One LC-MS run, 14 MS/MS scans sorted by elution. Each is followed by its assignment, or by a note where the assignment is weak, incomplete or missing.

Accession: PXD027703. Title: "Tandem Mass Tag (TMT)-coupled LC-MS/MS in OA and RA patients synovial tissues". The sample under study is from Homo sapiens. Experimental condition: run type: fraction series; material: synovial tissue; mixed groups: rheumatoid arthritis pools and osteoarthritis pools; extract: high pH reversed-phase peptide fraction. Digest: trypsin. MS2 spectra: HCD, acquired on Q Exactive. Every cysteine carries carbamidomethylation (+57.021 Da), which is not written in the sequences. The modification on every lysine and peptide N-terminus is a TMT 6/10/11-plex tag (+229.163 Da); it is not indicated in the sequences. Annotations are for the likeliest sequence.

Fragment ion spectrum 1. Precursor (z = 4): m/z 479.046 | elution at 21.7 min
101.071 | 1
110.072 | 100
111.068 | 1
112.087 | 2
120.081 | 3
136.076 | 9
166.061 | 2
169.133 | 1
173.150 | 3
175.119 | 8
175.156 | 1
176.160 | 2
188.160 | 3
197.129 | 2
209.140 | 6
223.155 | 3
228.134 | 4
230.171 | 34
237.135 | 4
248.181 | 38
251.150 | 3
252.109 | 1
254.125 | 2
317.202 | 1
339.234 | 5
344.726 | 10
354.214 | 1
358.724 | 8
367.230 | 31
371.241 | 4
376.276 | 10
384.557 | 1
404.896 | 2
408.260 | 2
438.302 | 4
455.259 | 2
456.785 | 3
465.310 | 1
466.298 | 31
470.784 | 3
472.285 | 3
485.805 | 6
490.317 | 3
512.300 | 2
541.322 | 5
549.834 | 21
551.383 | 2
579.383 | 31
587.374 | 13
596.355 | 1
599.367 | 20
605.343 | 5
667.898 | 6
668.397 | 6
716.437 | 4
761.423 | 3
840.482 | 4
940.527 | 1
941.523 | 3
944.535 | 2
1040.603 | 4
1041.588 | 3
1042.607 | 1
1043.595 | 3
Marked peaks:
376.276: y1 +K
490.317: y2 +N
587.374: y3 +P
485.805: y6^2 +LNR
549.834: y7^2 +Q
599.367: y8^2 +V
667.898: y9^2 +H
367.230: b1 +H
466.298: b2 +V
579.383: b3 +L
716.437: b4 +H
358.724: b4^2
408.260: b5^2 +V
472.285: b6^2 +Q
840.482: y5-NH3
541.322: y7-NH3^2
339.234: a1
438.302: a2
551.383: a3
209.140: int(HV-CO)
223.155: int(LH-CO)
228.134: int(VQ)
237.135: int(HV)
251.150: int(LH)
455.259: int(VQLN)
101.071: imm(Q)
110.072: imm(H)
112.087: imm(R-NH3)
230.171: tag ion
668.397: y9^2 iso1
Best match: HVLHVQLNRPNK, near certain, 99%
Calculated monoisotopic mass: 1912.1525 Da
Intensity explained: 74%
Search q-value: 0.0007

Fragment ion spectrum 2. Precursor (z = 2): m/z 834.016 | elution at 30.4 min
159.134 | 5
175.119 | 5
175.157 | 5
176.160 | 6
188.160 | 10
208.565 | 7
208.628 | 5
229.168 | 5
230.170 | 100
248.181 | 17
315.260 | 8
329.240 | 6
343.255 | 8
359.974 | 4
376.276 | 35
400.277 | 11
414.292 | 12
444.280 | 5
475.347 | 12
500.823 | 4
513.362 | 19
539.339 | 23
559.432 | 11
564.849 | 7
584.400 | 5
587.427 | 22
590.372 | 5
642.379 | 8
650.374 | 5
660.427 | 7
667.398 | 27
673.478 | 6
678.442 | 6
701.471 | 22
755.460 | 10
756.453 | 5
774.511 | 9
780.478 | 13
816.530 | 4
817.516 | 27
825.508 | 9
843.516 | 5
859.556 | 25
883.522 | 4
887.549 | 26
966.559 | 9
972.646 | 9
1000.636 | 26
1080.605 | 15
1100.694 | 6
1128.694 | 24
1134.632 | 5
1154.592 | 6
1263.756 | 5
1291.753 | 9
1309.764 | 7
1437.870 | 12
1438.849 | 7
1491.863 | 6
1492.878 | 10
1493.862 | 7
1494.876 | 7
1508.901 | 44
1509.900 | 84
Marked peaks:
376.276: y1 +K
539.339: y2 +Y
667.398: y3 +Q
780.478: y4 +I
966.559: y5 +W
1080.605: y6 +N
587.427: b1 +K
701.471: b2 +N
887.549: b3 +W
1000.636: b4 +I
500.823: b4^2
1128.694: b5 +Q
564.849: b5^2
1291.753: b6 +Y
650.374: y3-NH3
559.432: a1
673.478: a2
859.556: a3
972.646: a4
1100.694: a5
1263.756: a6
825.508: precursor-NH3^2
230.170: tag ion
Best match: KNWIQYK, near certain, 99%
Calculated monoisotopic mass: 1666.0175 Da
Intensity explained: 50%
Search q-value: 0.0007

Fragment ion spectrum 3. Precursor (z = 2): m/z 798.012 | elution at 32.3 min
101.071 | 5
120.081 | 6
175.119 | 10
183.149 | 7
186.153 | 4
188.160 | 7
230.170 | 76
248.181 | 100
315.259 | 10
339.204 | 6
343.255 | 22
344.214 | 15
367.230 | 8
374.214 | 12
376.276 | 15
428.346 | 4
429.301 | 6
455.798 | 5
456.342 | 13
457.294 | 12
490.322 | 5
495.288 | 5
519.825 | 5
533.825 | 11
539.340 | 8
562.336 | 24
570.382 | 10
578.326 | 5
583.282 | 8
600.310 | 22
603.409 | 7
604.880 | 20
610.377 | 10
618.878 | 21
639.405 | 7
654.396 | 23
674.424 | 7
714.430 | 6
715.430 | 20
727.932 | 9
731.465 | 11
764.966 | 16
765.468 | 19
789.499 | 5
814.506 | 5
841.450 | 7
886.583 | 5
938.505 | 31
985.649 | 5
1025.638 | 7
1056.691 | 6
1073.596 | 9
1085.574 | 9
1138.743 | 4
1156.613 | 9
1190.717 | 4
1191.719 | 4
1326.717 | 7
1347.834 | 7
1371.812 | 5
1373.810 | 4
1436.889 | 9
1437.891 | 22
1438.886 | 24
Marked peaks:
376.276: y1 +K
539.340: y2 +Y
1025.638: y4 +EK
344.214: b1 +N
457.294: b2 +L
570.382: b3 +L
1056.691: b5 +EK
610.377: b6^2 +Y
429.301: a2
789.499: precursor-NH3^2
230.170: tag ion
Best match: NLLEKYK, very likely, 90%
Calculated monoisotopic mass: 1594.0063 Da
Intensity explained: 21%
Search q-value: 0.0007

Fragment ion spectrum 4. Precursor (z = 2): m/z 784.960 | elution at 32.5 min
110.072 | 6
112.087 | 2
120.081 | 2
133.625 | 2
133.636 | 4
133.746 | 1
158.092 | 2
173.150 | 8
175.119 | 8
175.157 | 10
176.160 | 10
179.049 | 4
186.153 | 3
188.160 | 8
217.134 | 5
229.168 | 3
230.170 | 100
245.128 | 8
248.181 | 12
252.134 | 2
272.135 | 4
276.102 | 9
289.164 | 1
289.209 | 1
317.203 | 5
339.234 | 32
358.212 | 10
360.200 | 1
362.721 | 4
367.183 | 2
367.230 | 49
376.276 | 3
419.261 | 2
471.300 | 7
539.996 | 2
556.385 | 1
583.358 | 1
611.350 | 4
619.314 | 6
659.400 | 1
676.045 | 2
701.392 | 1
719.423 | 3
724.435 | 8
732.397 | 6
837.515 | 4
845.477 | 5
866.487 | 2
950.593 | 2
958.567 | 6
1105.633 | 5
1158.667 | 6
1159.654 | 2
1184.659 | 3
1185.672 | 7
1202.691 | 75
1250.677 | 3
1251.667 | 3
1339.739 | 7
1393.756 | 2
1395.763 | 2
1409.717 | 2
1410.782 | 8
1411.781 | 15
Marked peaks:
175.119: y1 +R
289.164: y2 +N
360.200: y3 +A
619.314: y6 +GTT
732.397: y7 +L
845.477: y8 +L
958.567: y9 +L
1105.633: y10 +F
1202.691: y11 +P
367.230: b1 +H
611.350: b3 +PF
724.435: b4 +L
837.515: b5 +L
950.593: b6 +L
158.092: y1-NH3
272.135: y2-NH3
1185.672: y11-NH3
339.234: a1
583.358: a3
217.134: int(PF-CO)
245.128: int(PF)
358.212: int(PFL)
471.300: int(PFLL)
110.072: imm(H)
112.087: imm(R-NH3)
120.081: imm(F)
230.170: tag ion
Best match: HPFLLLGTTANR, near certain, 99%
Calculated monoisotopic mass: 1567.9038 Da
Intensity explained: 70%
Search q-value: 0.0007

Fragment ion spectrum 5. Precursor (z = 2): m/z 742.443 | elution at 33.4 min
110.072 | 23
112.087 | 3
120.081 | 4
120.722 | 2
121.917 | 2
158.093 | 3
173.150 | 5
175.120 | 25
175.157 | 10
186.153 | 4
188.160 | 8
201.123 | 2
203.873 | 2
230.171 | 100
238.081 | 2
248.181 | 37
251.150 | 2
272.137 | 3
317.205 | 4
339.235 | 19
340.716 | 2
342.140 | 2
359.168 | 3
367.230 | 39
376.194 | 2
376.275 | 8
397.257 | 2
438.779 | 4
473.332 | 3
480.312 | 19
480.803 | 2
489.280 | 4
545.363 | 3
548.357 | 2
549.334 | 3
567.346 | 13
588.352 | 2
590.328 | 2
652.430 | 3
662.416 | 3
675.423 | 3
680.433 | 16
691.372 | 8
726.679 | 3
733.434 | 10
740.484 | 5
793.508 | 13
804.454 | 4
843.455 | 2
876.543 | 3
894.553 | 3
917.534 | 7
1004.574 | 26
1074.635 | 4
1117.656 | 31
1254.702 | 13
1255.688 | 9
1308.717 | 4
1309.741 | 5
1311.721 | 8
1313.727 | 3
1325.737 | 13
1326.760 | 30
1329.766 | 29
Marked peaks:
175.120: y1 +R
376.194: y3 +SN
489.280: y4 +L
590.328: y5 +T
691.372: y6 +T
804.454: y7 +L
917.534: y8 +L
1004.574: y9 +S
1117.656: y10 +L
367.230: b1 +H
480.312: b2 +L
567.346: b3 +S
680.433: b4 +L
793.508: b5 +L
397.257: b5^2
894.553: b6 +T
158.093: y1-NH3
272.137: y2-NH3
359.168: y3-NH3
549.334: b3-H2O
662.416: b4-H2O
876.543: b6-H2O
438.779: b6-H2O^2
339.235: a1
652.430: a4
733.434: precursor-H2O^2
201.123: int(LS)
110.072: imm(H)
112.087: imm(R-NH3)
230.171: tag ion
Best match: HLSLLTTLSNR, near certain, 99%
Calculated monoisotopic mass: 1482.8721 Da
Intensity explained: 63%
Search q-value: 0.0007

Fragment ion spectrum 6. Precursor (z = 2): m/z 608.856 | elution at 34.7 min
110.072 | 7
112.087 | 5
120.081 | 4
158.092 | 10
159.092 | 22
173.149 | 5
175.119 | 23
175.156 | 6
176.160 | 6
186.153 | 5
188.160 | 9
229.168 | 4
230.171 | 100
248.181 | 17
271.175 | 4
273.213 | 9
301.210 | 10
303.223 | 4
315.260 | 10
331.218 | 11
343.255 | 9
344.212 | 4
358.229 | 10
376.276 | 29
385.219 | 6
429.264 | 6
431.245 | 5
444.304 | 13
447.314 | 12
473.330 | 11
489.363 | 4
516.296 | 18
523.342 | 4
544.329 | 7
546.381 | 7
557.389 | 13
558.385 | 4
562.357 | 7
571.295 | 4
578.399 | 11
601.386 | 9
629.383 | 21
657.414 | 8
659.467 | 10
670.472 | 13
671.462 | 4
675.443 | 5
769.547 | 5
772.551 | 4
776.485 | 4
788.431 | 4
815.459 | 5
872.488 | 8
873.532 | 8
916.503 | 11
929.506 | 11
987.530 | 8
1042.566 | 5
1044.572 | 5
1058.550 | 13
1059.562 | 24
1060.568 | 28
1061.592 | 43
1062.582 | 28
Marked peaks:
175.119: y1 +R
788.431: y7
916.503: y9 +GA
301.210: b1 +A
358.229: b2 +G
429.264: b3 +A
516.296: b4 +S
629.383: b5 +L
815.459: b6 +W
872.488: b7 +G
929.506: b8 +G
158.092: y1-NH3
271.175: y2-NH3
385.219: y4-NH3
571.295: y5-NH3
273.213: a1
601.386: a5
112.087: imm(R-NH3)
159.092: imm(W)
230.171: tag ion
Best match: AGASLWGGLR, near certain, 99%
Calculated monoisotopic mass: 1215.6927 Da
Intensity explained: 40%
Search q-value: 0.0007

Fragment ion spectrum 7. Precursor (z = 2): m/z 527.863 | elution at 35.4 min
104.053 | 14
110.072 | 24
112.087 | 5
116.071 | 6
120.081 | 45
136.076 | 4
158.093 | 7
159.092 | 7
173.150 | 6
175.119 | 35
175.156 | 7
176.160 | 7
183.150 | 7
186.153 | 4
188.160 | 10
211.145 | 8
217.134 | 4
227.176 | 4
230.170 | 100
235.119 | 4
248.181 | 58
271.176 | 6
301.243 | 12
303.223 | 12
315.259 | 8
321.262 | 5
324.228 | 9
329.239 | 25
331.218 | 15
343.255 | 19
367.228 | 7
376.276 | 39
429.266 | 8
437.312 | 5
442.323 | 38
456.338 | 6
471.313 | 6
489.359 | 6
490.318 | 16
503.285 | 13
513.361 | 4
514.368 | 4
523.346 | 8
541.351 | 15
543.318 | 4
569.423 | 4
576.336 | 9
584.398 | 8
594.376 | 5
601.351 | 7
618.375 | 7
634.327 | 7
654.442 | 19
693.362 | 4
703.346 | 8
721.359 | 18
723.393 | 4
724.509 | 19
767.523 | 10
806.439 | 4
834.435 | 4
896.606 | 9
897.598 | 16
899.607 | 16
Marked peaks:
175.119: y1 +R
514.368: y4 +LLI
724.509: y6 +PI
331.218: b1 +T
541.351: b3 +PI
654.442: b4 +L
767.523: b5 +L
158.093: y1-NH3
271.176: y2-NH3
523.346: b3-H2O
303.223: a1
513.361: a3
112.087: imm(R-NH3)
230.170: tag ion
Best match: TPILLIR, very likely, 95%
Calculated monoisotopic mass: 1053.7113 Da
Intensity explained: 31%
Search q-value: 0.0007

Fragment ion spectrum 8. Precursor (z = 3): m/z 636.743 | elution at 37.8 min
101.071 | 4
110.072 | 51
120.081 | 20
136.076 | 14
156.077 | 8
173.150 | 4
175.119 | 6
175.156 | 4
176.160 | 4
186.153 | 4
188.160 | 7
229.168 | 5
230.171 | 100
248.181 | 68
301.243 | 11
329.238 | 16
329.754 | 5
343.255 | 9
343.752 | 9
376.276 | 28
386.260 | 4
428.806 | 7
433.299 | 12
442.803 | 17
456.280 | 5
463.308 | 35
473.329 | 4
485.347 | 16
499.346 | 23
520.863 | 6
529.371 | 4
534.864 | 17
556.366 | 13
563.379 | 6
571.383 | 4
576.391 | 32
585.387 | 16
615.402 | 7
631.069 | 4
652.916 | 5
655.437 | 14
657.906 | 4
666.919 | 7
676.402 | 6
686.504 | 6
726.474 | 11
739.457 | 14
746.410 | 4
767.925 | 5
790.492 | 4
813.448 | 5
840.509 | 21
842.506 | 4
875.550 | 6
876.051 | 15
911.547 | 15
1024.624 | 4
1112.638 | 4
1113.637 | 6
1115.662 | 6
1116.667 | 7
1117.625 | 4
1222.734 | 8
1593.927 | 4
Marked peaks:
376.276: y1 +K
463.308: y2 +S
576.391: y3 +L
739.457: y4 +Y
840.509: y5 +T
911.547: y6 +A
1024.624: y7 +L
1222.734: y9 +PT
790.492: y10^2 +K
329.238: b1 +V
686.504: b2 +K
343.752: b2^2
442.803: b4^2 +PT
499.346: b5^2 +L
534.864: b6^2 +A
585.387: b7^2 +T
666.919: b8^2 +Y
301.243: a1
631.069: precursor-NH3^3
556.366: int(KPT)
136.076: imm(Y)
230.171: tag ion
Best match: VKPTLATYLSK, near certain, 99%
Calculated monoisotopic mass: 1907.2064 Da
Intensity explained: 52%
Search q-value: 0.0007

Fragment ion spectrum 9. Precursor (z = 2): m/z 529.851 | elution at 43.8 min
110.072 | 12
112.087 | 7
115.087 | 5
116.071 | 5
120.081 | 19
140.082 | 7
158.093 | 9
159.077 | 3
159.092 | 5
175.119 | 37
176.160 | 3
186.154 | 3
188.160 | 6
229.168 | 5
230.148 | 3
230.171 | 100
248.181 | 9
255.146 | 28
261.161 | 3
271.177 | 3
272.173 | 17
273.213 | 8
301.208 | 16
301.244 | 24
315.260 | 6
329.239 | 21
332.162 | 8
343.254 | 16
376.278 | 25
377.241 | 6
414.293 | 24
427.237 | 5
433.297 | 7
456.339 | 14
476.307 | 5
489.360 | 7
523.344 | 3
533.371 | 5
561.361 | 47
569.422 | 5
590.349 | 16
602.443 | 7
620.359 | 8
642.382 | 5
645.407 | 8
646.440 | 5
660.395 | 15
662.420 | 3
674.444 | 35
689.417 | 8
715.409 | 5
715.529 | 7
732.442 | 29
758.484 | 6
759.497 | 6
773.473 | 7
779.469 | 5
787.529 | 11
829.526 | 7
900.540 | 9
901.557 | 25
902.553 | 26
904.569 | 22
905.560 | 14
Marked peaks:
175.119: y1 +R
272.173: y2 +P
645.407: y5 +FLI
301.208: b1 +A
414.293: b2 +L
561.361: b3 +F
674.444: b4 +L
787.529: b5 +I
158.093: y1-NH3
255.146: y2-NH3
273.213: a1
533.371: a3
112.087: imm(R-NH3)
120.081: imm(F)
230.171: tag ion
Best match: ALFLIPR, likely, 80%; else ALLFIPR, long shot, 20%

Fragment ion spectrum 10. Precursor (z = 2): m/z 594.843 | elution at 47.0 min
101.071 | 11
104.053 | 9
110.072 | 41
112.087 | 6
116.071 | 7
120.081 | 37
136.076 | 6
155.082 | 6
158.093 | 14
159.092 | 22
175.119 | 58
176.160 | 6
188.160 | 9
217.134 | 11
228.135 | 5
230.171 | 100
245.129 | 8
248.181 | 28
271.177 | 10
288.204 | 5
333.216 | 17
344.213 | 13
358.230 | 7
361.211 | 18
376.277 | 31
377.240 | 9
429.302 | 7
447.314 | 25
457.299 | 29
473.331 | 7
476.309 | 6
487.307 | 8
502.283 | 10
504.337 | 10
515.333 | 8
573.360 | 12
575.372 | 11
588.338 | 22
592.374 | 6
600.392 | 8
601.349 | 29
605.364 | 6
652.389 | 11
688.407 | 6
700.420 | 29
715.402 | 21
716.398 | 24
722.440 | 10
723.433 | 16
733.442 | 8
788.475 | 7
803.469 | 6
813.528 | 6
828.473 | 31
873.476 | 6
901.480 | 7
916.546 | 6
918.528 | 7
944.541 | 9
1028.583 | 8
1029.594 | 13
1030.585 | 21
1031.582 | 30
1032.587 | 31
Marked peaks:
175.119: y1 +R
288.204: y2 +L
828.473: y7
361.211: b1 +M
715.402: b5
901.480: b6 +W
158.093: y1-NH3
271.177: y2-NH3
333.216: a1
104.053: imm(M)
112.087: imm(R-NH3)
159.092: imm(W)
230.171: tag ion
Best match: MPSLGWLR, near certain, 98%
Calculated monoisotopic mass: 1187.6688 Da
Intensity explained: 31%
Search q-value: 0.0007

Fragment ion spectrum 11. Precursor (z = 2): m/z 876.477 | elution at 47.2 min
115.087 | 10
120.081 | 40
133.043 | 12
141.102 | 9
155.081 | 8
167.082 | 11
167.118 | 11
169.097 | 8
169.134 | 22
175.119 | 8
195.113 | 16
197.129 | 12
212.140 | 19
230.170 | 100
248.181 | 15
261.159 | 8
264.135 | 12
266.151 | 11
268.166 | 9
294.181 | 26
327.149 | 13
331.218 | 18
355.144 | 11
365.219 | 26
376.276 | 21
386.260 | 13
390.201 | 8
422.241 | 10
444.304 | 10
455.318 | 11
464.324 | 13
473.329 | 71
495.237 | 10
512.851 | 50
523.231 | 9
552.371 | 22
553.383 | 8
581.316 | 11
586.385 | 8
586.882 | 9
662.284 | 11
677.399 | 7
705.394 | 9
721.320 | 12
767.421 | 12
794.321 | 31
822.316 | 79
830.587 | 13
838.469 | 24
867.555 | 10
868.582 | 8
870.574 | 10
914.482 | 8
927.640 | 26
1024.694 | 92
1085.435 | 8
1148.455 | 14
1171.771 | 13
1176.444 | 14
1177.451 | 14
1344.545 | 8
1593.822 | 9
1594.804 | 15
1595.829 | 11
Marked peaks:
376.276: y1 +K
838.469: y5
331.218: b1 +T
581.316: b3 +YS
767.421: b5 +VS
914.482: b6 +F
120.081: imm(F)
230.170: tag ion
Best match: TYSVSFPMFSK, very likely, 90%
Calculated monoisotopic mass: 1750.9370 Da
Intensity explained: 20%
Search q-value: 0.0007

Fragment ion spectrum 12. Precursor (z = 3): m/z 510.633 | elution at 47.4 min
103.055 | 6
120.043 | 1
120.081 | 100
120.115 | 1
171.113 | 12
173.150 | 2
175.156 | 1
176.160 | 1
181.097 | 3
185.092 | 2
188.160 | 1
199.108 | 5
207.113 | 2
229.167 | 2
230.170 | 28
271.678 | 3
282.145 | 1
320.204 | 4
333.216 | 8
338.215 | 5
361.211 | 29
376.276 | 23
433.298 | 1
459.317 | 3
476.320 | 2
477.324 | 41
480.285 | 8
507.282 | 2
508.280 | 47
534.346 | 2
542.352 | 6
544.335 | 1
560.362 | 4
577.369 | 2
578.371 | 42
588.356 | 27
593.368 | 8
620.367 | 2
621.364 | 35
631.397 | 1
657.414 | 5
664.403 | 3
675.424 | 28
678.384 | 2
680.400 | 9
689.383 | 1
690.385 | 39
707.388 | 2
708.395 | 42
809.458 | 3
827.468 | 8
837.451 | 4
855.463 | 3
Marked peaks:
376.276: y1 +K
477.324: y2 +T
578.371: y3 +T
675.424: y4 +P
338.215: y4^2
361.211: b1 +M
508.280: b2 +F
621.364: b3 +L
708.395: b4 +S
855.463: b5 +F
459.317: y2-H2O
560.362: y3-H2O
657.414: y4-H2O
690.385: b4-H2O
837.451: b5-H2O
333.216: a1
480.285: a2
593.368: a3
680.400: a4
827.468: a5
171.113: int(PT-CO)
181.097: int(PT-H2O)
199.108: int(PT)
120.081: imm(F)
230.170: tag ion
Best match: MFLSFPTTK, near certain, 99%
Calculated monoisotopic mass: 1528.8729 Da
Intensity explained: 86%
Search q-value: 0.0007

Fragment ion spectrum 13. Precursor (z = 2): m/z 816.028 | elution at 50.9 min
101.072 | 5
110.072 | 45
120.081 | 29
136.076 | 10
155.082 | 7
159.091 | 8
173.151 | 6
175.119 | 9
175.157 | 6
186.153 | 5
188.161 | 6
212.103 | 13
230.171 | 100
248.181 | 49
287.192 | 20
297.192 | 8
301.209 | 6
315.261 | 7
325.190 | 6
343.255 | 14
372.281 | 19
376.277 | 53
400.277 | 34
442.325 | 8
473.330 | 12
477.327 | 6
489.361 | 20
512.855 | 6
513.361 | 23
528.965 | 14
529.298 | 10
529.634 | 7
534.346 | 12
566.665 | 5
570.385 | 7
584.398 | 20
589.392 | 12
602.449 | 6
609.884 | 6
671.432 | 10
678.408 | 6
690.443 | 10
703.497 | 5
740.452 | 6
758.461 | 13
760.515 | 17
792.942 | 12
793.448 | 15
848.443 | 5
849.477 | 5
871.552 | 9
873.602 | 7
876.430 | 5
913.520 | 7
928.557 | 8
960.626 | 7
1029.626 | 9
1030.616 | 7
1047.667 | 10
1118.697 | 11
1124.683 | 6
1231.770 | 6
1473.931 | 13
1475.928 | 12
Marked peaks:
376.277: y1 +K
489.361: y2 +L
602.449: y3 +I
703.497: y4 +T
760.515: y5 +G
873.602: y6 +I
960.626: y7 +S
1047.667: y8 +S
1118.697: y9 +A
1231.770: y10 +I
287.192: b1 +G
400.277: b2 +I
513.361: b3 +I
584.398: b4 +A
671.432: b5 +S
758.461: b6 +S
871.552: b7 +I
928.557: b8 +G
1029.626: b9 +T
740.452: b6-H2O
1124.683: b10-H2O
372.281: a2
230.171: tag ion
Best match: GIIASSIGTILK, near certain, 99%
Calculated monoisotopic mass: 1630.0435 Da
Intensity explained: 49%
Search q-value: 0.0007

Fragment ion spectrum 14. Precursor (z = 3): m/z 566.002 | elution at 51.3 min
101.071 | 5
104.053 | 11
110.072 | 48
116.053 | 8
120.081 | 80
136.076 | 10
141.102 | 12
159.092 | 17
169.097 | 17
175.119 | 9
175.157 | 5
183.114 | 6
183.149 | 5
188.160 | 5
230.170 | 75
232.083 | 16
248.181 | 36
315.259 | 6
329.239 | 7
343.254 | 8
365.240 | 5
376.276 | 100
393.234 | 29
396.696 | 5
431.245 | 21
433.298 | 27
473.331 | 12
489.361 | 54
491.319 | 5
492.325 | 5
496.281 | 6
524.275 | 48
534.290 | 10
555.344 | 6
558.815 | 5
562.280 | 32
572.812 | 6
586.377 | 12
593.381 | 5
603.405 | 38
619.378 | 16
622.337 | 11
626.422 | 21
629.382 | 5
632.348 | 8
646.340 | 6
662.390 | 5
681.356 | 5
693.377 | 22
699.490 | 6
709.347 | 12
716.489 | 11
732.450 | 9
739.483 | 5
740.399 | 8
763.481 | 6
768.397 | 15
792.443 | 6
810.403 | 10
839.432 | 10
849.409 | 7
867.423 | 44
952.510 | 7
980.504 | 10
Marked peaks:
376.276: y1 +K
489.361: y2 +L
603.405: y3 +N
716.489: y4 +I
431.245: b2 +SN
562.280: b3 +M
709.347: b4 +F
810.403: b5 +T
867.423: b6 +G
980.504: b7 +L
586.377: y3-NH3
849.409: b6-H2O
534.290: a3
681.356: a4
839.432: a6
952.510: a7
104.053: imm(M)
120.081: imm(F)
230.170: tag ion
Best match: SNMFTGLINLK, near certain, 99%
Calculated monoisotopic mass: 1694.9795 Da
Intensity explained: 51%
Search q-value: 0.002